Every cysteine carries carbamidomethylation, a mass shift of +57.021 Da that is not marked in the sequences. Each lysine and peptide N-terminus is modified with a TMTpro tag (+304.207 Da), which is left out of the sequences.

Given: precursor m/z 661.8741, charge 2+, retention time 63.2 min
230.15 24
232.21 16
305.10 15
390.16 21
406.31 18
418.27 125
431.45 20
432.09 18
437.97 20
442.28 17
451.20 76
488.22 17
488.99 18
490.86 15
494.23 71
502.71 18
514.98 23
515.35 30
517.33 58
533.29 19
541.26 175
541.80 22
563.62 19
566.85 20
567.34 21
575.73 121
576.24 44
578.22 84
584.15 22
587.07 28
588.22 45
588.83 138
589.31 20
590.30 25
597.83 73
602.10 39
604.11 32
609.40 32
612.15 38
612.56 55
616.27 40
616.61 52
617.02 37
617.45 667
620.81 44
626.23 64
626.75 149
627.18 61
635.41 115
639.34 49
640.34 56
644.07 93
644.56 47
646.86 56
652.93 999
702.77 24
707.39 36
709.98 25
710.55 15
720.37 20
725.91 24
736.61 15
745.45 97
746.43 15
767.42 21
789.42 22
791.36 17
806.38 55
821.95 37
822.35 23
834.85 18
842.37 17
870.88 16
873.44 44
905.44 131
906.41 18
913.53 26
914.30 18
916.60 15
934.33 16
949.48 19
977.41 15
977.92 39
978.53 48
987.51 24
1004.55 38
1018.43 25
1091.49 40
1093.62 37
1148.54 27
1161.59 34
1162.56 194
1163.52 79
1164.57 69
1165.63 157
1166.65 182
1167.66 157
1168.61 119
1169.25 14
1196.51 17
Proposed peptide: LVVEQMSGR (near certain, 99%)
Formula: C50[13C]7H100N14[15N]2O17S
Calculated monoisotopic mass: 1321.7349 Da
Error: -0.9 ppm
Matched intensity: 29%
Stretches of unproven order: none
Fragment assignments:
418.27	b1
517.33	b2
578.22	y5
652.93	precursor-H2O²⁺
707.39	y6
745.45	b4
746.43	b4 isotope
789.42	y7-NH3
806.38	y7
873.44	b5
905.44	y8
906.41	y8 isotope
987.51	b6-NH3
1004.55	b6
1091.49	b7
1148.54	b8

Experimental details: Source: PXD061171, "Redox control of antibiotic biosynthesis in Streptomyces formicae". Sample species: Streptomyces formicae. Sample details: material: whole-cell biomass; medium: SFM agar; time: 5 days growth. The digest was prepared with trypsin. Run on Orbitrap Eclipse, fragmented with CID. Expect fragment mass errors of up to 0.5 m/z.